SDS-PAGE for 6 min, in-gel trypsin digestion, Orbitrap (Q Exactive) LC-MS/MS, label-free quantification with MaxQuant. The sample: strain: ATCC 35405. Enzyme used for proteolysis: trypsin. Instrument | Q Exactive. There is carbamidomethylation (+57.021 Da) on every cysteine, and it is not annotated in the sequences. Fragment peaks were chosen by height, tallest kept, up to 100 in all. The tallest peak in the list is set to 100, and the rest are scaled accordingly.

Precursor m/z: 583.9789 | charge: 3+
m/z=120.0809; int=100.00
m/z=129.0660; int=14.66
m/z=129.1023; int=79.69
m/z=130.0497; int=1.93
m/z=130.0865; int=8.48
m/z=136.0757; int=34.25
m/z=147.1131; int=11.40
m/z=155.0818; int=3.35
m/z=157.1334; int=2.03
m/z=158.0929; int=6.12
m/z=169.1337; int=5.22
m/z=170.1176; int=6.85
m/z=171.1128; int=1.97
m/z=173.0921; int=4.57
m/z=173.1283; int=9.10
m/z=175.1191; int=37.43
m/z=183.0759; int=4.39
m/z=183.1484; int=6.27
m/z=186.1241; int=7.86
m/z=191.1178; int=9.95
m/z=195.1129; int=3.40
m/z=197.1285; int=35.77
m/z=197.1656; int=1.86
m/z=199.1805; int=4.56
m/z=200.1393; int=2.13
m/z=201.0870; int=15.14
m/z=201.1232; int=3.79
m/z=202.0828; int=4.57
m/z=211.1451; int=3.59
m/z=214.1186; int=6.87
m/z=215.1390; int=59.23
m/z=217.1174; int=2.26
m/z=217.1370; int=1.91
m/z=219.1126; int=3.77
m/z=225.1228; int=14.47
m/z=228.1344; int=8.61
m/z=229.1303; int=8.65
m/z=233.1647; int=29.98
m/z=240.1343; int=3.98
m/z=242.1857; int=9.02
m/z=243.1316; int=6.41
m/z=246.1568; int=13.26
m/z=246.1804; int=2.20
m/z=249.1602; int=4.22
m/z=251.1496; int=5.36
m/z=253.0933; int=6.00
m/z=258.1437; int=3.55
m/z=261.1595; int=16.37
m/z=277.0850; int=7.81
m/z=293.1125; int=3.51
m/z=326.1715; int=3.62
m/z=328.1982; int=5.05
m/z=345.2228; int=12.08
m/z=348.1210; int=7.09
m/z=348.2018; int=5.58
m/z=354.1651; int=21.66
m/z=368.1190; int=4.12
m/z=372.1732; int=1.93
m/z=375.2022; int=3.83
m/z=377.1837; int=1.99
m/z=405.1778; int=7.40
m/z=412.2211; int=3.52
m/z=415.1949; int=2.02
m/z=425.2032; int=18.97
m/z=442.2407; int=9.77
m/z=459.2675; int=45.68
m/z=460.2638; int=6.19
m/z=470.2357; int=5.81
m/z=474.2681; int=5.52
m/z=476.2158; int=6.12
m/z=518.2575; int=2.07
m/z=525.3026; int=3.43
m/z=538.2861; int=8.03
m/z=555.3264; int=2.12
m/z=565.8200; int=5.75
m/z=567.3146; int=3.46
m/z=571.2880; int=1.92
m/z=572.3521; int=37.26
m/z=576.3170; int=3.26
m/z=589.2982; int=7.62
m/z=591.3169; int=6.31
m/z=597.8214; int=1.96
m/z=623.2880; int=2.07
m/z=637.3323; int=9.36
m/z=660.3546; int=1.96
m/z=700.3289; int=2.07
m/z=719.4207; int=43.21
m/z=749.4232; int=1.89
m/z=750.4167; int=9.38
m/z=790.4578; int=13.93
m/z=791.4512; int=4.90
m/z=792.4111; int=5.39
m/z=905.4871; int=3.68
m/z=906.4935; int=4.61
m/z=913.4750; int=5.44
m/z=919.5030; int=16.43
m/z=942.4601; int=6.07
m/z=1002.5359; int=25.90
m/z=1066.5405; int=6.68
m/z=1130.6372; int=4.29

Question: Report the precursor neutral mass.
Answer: Take the m/z, subtract 1.00728, multiply what remains by 3, and you get 1748.915 Da.

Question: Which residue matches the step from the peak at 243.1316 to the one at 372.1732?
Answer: Subtraction gives 129.0416, which matches the residue mass of glutamate (E) (129.0426).

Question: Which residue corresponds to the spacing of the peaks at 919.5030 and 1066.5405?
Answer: The spacing of 147.0375 matches methionine (M) with oxidation, whose residue mass is 147.0354.

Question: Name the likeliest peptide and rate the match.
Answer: EIEALKM(+15.99)EAFLNVAR (99%)

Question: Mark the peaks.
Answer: 120.0809 is imm(F), 215.1390 is a2+, 459.2675 is y4+, 719.4207 is y6+, 175.1191 is y1+, 572.3521 is y5+, 233.1647 is FL-CO internal, 1002.5359 is y9-CH4SO+, 354.1651 is b3-H2O+, 425.2032 is b4-H2O+, 919.5030 is y8+, 261.1595 is FL internal, 201.0870 is EA internal, 225.1228 is b2-H2O+, 790.4578 is y7+, 246.1568 is y2+, 345.2228 is y3+, 191.1178 is AF-CO internal, 442.2407 is y4-NH3+, 637.3323 is b11-H2O++, 242.1857 is LK internal, 229.1303 is y2-NH3+, 228.1344 is LN internal, 538.2861 is b5-H2O+, 186.1241 is NV-CO internal, 277.0850 is M(+15.99)E internal, 589.2982 is y10-NH3++, 405.1778 is KM(+15.99)E internal, 348.1210 is M(+15.99)EA internal, 214.1186 is NV internal, 1066.5405 is y9+, 243.1316 is b2+, 476.2158 is KM(+15.99)EA internal, 158.0929 is y1-NH3+, 942.4601 is b8-H2O+, 565.8200 is y10-CH4SO++, 474.2681 is FLNV internal, 328.1982 is y3-NH3+, 173.0921 is EA-CO internal, 183.0759 is EA-H2O internal, 1130.6372 is y10-CH4SO+, 375.2022 is FLN internal, 219.1126 is AF internal, 200.1393 is LN-CO internal, 555.3264 is y5-NH3+, 171.1128 is VA internal, 597.8214 is y10++, 372.1732 is b3+

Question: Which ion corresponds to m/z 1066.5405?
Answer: You are looking at y9+ at m/z 1066.5405, which corresponds to the last 9 residues (MEAFLNVAR), charge 1+.